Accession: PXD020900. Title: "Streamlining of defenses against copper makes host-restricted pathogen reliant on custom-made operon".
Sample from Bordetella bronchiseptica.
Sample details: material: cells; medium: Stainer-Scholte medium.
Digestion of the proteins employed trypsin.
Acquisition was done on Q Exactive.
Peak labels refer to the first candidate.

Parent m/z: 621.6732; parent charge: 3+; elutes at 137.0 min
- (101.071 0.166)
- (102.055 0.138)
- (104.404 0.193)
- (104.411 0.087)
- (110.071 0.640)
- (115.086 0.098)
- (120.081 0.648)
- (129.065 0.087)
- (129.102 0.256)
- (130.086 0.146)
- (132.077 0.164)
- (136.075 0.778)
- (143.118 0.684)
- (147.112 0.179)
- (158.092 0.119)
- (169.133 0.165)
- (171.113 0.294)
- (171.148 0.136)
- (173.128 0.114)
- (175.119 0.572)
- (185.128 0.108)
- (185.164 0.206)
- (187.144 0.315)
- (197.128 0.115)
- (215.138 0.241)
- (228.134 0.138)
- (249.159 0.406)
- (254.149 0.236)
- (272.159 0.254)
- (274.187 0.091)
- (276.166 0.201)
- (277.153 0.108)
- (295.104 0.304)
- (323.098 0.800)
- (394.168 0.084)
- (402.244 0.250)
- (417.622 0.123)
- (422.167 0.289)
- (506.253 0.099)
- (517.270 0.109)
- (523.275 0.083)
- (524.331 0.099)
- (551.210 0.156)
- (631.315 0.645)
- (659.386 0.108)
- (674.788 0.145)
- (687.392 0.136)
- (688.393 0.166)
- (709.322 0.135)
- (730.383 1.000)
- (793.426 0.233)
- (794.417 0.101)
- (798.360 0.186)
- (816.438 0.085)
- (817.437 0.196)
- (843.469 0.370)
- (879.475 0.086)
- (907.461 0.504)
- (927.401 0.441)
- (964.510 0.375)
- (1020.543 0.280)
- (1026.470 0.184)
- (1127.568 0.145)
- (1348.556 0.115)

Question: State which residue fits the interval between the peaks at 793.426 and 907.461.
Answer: A gap of 114.035 fits asparagine (N), residue mass 114.043.

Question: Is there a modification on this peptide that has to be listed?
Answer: None to report.

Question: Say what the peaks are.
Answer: [(175.119, "y(1) +R"), (274.187, "y(2) +V"), (402.244, "y(3) +Q"), (517.270, "y(4) +D"), (631.315, "y(5) +N"), (730.383, "y(6) +V"), (843.469, "y(7) +L"), (793.426, "b(8)"), (907.461, "b(9) +N"), (1020.543, "b(10) +L"), (158.092, "y(1)-NH3"), (171.148, "a(2)"), (101.071, "Q immonium"), (110.071, "H immonium")]

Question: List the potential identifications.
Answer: VVLHDTGANLLVNDQVR, 0.99

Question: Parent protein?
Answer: ABC transporter, ATP-binding protein (L490_2720, A0ABR4RJ65), residues 211 to 227.

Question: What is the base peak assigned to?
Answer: The peak at m/z 730.383 comes from y(6), that is, the last 6 residues (VNDQVR), charge 1+.